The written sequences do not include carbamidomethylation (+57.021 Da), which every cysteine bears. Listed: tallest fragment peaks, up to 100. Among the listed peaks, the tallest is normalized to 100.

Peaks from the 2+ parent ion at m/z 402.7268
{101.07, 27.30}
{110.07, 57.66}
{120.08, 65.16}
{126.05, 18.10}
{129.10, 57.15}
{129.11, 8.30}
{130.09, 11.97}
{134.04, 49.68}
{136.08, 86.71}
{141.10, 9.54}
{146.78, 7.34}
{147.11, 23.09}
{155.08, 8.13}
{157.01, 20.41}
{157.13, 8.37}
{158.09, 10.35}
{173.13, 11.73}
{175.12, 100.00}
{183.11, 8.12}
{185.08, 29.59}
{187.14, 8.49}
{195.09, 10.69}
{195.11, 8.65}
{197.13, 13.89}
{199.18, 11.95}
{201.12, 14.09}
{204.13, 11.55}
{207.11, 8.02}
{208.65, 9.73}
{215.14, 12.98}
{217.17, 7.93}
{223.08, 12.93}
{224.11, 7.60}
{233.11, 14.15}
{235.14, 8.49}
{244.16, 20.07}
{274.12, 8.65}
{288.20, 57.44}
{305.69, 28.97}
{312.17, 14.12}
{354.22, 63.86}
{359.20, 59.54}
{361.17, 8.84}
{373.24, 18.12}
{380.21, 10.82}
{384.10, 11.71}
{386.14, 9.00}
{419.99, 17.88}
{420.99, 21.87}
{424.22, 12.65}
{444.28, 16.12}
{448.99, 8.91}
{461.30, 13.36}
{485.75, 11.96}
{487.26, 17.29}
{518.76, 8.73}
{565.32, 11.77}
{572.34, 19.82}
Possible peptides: unassigned

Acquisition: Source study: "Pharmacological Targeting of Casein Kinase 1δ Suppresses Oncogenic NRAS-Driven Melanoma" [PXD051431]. The sample material stems from Homo sapiens. Sample conditions: material: cells; treatment: bait: FLAG-S-USP46; extract: tandem affinity purification (anti-FLAG then S-protein). The peptides come from proteins digested with trypsin. How were the spectra acquired? On Q Exactive, using HCD.